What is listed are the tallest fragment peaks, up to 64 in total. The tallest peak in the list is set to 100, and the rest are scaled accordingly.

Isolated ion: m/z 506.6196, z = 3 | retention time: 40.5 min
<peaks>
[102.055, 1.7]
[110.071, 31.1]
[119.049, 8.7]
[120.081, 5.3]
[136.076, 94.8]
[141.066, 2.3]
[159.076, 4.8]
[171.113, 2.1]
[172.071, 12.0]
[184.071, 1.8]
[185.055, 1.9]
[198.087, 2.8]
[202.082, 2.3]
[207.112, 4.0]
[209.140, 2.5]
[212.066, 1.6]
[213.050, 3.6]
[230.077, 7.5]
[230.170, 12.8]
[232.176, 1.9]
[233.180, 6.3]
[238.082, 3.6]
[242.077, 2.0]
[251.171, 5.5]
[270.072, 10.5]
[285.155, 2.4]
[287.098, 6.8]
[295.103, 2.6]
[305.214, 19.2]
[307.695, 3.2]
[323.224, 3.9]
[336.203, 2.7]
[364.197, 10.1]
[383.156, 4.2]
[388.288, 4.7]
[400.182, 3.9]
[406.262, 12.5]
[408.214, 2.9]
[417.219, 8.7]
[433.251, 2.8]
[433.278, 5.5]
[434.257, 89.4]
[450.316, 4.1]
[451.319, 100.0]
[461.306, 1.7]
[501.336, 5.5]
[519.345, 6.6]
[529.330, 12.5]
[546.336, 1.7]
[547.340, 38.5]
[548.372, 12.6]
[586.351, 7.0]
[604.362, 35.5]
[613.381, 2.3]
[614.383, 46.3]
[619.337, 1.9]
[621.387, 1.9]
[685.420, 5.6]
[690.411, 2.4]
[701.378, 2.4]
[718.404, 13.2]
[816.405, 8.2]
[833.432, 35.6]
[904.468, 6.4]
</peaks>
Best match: (tmtpro)-ELGNDAYK(tmtpro) (confidence 0.99)
Mods: a TMTpro tag on the N-terminus and a TMTpro tag on K8
Theoretical neutral mass: 1516.8383 Da
Error: -0.8 ppm
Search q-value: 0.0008
Protein match: Stress-induced-phosphoprotein 1 (STIP1, P31948)
Taxon: Homo sapiens
Fragment matches: 451.319 -> y_1; 614.383 -> y_2; 307.695 -> y_2^2; 685.420 -> y_3; 434.257 -> b_1; 547.340 -> b_2; 604.362 -> b_3; 718.404 -> b_4; 833.432 -> b_5; 904.468 -> b_6; 529.330 -> b_2-H2O; 586.351 -> b_3-H2O; 701.378 -> b_4-NH3; 816.405 -> b_5-NH3; 406.262 -> a_1; 519.345 -> a_2; 690.411 -> a_4; 171.113 -> internal LG; 172.071 -> internal GN; 202.082 -> internal ND-CO; 230.077 -> internal ND; 285.155 -> internal LGN; 287.098 -> internal GND; 400.182 -> internal LGND; 102.055 -> E immonium; 136.076 -> Y immonium; 305.214 -> cleaved tag

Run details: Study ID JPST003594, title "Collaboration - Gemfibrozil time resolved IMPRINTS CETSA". Sample origin: Homo sapiens. Sample details: strain: PC3; fraction: 7. The peptides come from proteins digested with trypsin. The measurements used Q Exactive as the mass spectrometer and HCD for fragmentation.